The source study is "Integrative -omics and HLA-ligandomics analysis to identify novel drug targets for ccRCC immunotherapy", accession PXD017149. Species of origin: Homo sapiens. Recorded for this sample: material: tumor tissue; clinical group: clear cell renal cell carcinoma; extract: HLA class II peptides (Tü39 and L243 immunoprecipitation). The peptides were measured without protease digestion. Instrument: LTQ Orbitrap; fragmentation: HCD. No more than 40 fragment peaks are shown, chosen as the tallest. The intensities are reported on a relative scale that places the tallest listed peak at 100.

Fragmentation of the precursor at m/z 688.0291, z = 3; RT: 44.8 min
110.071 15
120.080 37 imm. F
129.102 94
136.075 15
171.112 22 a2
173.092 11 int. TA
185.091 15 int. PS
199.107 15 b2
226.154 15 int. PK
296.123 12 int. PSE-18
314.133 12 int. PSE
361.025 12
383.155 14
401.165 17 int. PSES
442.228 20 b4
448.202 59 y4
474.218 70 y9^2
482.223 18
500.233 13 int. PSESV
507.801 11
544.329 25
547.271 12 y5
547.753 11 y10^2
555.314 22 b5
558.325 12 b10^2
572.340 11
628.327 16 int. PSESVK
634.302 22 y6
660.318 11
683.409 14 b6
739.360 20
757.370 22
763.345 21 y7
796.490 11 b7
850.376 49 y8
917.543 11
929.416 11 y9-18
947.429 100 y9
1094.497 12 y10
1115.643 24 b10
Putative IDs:
1. TPKDIKLTAFPSESVKEGD (prob. 0.99)
Modified residues: none
Molecular formula: C91H148N22O32
Calculated mass: 2061.0630 Da
Cleavages seen: 12 of 18
Source protein: Vascular cell adhesion protein 1 (VCAM1, P19320)
Protein positions: 599-617
Measured neutral mass: 2061.065 Da